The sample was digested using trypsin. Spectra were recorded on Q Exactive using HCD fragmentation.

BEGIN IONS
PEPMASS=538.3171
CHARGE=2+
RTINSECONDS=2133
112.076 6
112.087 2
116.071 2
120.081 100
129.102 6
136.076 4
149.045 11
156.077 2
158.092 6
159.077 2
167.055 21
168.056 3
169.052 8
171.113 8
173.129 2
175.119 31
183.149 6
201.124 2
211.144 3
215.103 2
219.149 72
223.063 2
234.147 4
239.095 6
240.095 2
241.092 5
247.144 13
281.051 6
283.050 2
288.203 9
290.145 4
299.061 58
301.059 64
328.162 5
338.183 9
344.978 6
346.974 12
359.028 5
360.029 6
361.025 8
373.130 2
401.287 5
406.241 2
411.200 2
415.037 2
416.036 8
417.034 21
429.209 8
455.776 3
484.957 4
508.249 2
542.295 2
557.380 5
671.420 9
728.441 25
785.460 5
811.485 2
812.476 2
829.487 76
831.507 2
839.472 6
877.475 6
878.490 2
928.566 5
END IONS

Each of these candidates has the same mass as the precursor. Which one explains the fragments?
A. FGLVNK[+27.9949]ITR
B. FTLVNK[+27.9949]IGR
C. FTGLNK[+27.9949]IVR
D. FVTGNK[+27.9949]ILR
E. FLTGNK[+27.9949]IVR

Selected: D, FVTGNK[+27.9949]ILR.

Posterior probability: 0.90
Annotation:
y1 175.119
y2 288.203
y3 401.287
y4 557.380
y5 671.420
y6 728.441
y7 829.487
b2 247.144
y1-17 158.092
y7-18 811.485
y7-18^2 406.241
y8-18^2 455.776
a2 219.149
internal-TG 159.077
internal-VT-28 173.129
internal-VT 201.124
internal-GNK[+27.9949] 328.162
internal-TGNK[+27.9949] 429.209
imm. R-17 112.087
imm. F 120.081